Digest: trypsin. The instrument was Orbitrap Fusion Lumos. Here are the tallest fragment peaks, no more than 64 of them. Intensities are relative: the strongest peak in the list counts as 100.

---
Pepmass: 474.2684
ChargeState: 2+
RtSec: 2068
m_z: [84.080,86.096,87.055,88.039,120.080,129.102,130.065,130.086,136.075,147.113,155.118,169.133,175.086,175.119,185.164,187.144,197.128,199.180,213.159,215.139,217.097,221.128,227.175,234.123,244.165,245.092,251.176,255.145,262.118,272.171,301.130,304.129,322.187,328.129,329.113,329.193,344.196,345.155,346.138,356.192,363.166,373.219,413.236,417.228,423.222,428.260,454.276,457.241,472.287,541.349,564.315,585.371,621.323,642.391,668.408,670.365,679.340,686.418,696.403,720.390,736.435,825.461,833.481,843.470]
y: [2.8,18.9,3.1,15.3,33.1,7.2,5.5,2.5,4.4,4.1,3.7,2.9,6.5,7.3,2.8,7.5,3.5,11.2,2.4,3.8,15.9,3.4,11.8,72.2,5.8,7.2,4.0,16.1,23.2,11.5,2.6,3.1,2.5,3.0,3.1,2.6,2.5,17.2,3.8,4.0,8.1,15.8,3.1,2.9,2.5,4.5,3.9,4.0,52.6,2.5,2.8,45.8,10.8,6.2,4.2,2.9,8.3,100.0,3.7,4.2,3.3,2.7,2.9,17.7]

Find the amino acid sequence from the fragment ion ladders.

The precursor at m/z 474.2684, charge 2+, has a neutral mass of 946.522 Da.

Starting from water plus a proton (19.018), the y series reads from the C-terminus:
y1 175.119: +156.101 = R
y2 272.171: +97.052 = P
y3 373.219: +101.048 = T
y4 472.287: +99.068 = V
y5 585.371: +113.084 = L/I
y6 686.418: +101.047 = T
y7 833.481: +147.063 = F
Mass difference, last y ion to MH+: 114.05 = N

b series, N-terminal residue first, counted from a proton (1.007):
b2 262.118: +261.111 = perhaps F + N (order unknown)
b3 363.166: +101.048 = T

Matched peptide: NFTIVTPR. Calculated mass: 946.524 Da. The ladders do not distinguish L from I.

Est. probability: 0.99
Interpreted peaks: Imm-L/I at 86.096, a1 at 87.055, Imm-F at 120.080, y1 at 175.119, int(IV-28) at 185.164, int(TI-28) at 187.144, int(TI-18) at 197.128, int(IV) at 213.159, int(TI) at 215.139, a2 at 234.123, b2-17 at 245.092, y2-17 at 255.145, b2 at 262.118, y2 at 272.171, b3-18 at 345.155, b3-17 at 346.138, y3-17 at 356.192, b3 at 363.166, y3 at 373.219, y4-18 at 454.276, y4 at 472.287, y5 at 585.371, y6-18 at 668.408, y6 at 686.418, y7 at 833.481